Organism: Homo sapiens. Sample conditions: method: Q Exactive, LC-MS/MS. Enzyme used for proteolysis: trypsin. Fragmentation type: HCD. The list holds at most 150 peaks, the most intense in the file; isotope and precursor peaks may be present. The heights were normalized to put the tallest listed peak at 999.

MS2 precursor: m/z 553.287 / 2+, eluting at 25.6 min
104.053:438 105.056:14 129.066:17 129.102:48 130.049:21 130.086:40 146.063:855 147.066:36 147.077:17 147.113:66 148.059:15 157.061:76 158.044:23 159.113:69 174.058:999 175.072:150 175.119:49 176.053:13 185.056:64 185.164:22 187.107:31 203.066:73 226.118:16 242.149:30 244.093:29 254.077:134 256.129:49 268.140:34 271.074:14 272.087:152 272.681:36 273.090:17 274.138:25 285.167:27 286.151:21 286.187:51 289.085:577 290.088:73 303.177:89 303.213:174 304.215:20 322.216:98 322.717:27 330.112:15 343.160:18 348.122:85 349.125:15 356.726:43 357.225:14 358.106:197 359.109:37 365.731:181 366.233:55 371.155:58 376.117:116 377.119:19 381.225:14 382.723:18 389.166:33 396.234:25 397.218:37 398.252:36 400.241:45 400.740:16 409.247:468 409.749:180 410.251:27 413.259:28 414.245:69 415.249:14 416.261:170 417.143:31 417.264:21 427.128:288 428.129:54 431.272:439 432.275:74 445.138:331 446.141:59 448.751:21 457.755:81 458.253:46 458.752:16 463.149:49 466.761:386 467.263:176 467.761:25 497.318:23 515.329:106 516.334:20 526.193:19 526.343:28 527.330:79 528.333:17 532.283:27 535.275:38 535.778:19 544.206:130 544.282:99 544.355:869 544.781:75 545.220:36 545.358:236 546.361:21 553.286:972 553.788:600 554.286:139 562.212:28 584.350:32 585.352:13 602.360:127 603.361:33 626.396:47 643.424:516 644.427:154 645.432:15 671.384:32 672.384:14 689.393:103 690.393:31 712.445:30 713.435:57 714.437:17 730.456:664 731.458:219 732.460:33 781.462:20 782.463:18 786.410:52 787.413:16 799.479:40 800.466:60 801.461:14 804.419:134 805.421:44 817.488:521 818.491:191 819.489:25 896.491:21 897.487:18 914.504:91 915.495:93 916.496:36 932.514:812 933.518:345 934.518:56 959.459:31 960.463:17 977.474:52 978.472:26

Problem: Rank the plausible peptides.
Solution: [+42.0106]-MDSSVIQRK, very high

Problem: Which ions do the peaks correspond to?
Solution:
y1 147.113
y2 303.213
y3 431.272
y4 544.355
y4²⁺ 272.681
y5 643.424
y5²⁺ 322.216
y6 730.456
y6²⁺ 365.731
y7 817.488
y7²⁺ 409.247
y8 932.514
y8²⁺ 466.761
b1 174.058
b2 289.085
b3 376.117
b4 463.149
b5 562.212
b8 959.459
y1-H2O 129.102
y1-NH3 130.086
y2-NH3 286.187
y3-H2O 413.259
y3-NH3 414.245
y4-H2O 526.343
y4-NH3 527.330
y5-NH3 626.396
y6-H2O 712.445
y6-NH3 713.435
y6-H2O²⁺ 356.726
y7-H2O 799.479
y7-NH3 800.466
y7-H2O²⁺ 400.241
y8-H2O 914.504
y8-NH3 915.495
y8-H2O²⁺ 457.755
b2-H2O 271.074
b3-H2O 358.106
b4-H2O 445.138
b5-H2O 544.206
a1 146.063
a3 348.122
parent-H2O²⁺ 544.282
parent²⁺ 553.286
SS-CO internal 147.077
SS-H2O internal 157.061
SV-CO internal 159.113
SS internal 175.072
DS-H2O internal 185.056
SV internal 187.107
DS internal 203.066
IQ internal 242.149
SSV-H2O internal 256.129
SSV internal 274.138
QR internal 285.167
DSSV internal 389.166
IQR internal 398.252
VIQR internal 497.318
immonium M 104.053
immonium M+i 105.056
a1+i 147.066
b2+i 290.088
y2+i 304.215
y5²⁺+i 322.717
a3+i 349.125
y6-H2O²⁺+i 357.225
b3-H2O+i 359.109
y6²⁺+i 366.233
b3+i 377.119
y7-H2O²⁺+i 400.740
y7²⁺+i 409.749
y7²⁺+2i 410.251
y3-NH3+i 415.249
y3+i 432.275
b4-H2O+i 446.141
y8-H2O²⁺+i 458.253
y8-H2O²⁺+2i 458.752
y8²⁺+i 467.263
y8²⁺+2i 467.761
y4-NH3+i 528.333
parent-H2O²⁺+i 544.781
y4+i 545.358
y4+2i 546.361
parent²⁺+i 553.788
parent²⁺+2i 554.286
y5+i 644.427
y5+2i 645.432
y6-NH3+i 714.437
y6+i 731.458
y6+2i 732.460
y7+i 818.491
y7+2i 819.489
y8-NH3+i 916.496
y8+i 933.518
y8+2i 934.518
b8+i 960.463